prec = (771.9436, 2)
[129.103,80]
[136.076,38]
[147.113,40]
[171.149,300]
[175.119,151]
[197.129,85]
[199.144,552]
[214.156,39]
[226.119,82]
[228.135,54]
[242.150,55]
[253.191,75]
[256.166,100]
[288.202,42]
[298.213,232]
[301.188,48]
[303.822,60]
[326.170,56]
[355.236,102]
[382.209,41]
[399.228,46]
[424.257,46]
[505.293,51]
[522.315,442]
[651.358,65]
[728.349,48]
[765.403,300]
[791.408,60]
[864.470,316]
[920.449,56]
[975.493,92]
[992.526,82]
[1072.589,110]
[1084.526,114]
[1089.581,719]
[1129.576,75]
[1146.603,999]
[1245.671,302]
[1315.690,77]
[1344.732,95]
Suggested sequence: VVVVGPQVNEPHIR
Match confidence: very high, 99%
Modifications: none | Monoisotopic mass: 1541.8678 Da | Intensity explained: 82% | Cleavages seen: 11 of 13 | Protein match: Collagen alpha-1(VI) chain (Col6a1, Q04857) | Taxon: Mus musculus | Neutral mass: 1541.873 Da
Fragment matches:
[129.103,80] (unknown)
[136.076,38] (unknown)
[147.113,40] (unknown)
[171.149,300] (a2)
[175.119,151] (y1)
[197.129,85] (unknown)
[199.144,552] (b2)
[214.156,39] (unknown)
[226.119,82] (internal PQ)
[228.135,54] (internal QV)
[242.150,55] (unknown)
[253.191,75] (unknown)
[256.166,100] (internal VVG)
[288.202,42] (y2)
[298.213,232] (b3)
[301.188,48] (unknown)
[303.822,60] (unknown)
[326.170,56] (unknown)
[355.236,102] (internal VVVG)
[382.209,41] (internal VGPQ)
[399.228,46] (unknown)
[424.257,46] (unknown)
[505.293,51] (y4-NH3)
[522.315,442] (y4)
[651.358,65] (y5)
[728.349,48] (unknown)
[765.403,300] (y6)
[791.408,60] (unknown)
[864.470,316] (y7)
[920.449,56] (unknown)
[975.493,92] (y8-NH3)
[992.526,82] (y8)
[1072.589,110] (unknown)
[1084.526,114] (unknown)
[1089.581,719] (y9)
[1129.576,75] (y10-NH3)
[1146.603,999] (y10)
[1245.671,302] (y11)
[1315.690,77] (unknown)
[1344.732,95] (y12)

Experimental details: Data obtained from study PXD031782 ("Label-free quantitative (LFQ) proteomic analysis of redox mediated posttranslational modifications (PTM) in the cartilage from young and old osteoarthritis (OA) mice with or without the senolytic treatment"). Source organism: Mus musculus. The study asks whether intra-articular senolytic treatment (UBX0101, a p53/MDM2 interaction inhibitor) changes oxidative post-translational modifications (advanced glycation and lipoxidation end products) and protein abundance in knee joint cartilage of young and aged mice with surgically induced osteoarthritis. Young (10 week) and aged (19 month) male mice received anterior cruciate ligament transection and then vehicle or UBX0101 injections, and cartilage proteins were analysed by label-free proteomics. The digest was prepared with trypsin. Acquisition was done on Q Exactive HF.